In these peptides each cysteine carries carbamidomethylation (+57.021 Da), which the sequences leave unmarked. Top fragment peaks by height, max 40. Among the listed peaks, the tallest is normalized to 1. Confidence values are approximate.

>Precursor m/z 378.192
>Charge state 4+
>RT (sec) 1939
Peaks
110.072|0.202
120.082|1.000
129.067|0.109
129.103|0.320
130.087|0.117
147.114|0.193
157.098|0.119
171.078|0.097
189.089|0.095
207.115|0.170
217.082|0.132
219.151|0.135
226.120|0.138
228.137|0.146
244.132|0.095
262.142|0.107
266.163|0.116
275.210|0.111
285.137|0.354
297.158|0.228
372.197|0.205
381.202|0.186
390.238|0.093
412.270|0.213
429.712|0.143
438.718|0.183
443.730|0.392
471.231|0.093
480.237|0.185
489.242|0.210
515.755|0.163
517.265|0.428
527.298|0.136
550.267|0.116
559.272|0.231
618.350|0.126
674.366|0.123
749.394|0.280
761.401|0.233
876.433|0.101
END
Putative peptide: VGAFSATDSFDHKK
P(correct): 99%
Modified residues: none
Formula: C67H100N18O22
Bonds covered: 10 of 13
Protein: Parvalbumin alpha (PVALB, P20472)
Residues: 16-29
Measured neutral mass: 1508.739 Da
Residues whose order the peaks leave open: V1-G2, F4-A6
Ion assignments: 110.072 -> imm H | 120.082 -> imm F | 129.067 -> int(GA) | 129.103 -> a2+ | 130.087 -> y1-NH3+ | 147.114 -> y1+ | 157.098 -> b2+ | 189.089 -> int(TD-CO) | 217.082 -> int(TD) | 228.137 -> b3+ | 266.163 -> int(HK) | 275.210 -> y2+ | 372.197 -> y6-H2O++ | 381.202 -> y6++ | 412.270 -> y3+ | 429.712 -> y7-H2O++ | 438.718 -> y7++ | 480.237 -> y8-H2O++ | 489.242 -> y8++ | 515.755 -> y9-H2O++ | 527.298 -> y4+ | 559.272 -> y10-H2O++ | 674.366 -> y5+ | 761.401 -> y6+ | 876.433 -> y7+

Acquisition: Taxon: Homo sapiens. Spectra were acquired by HCD fragmentation.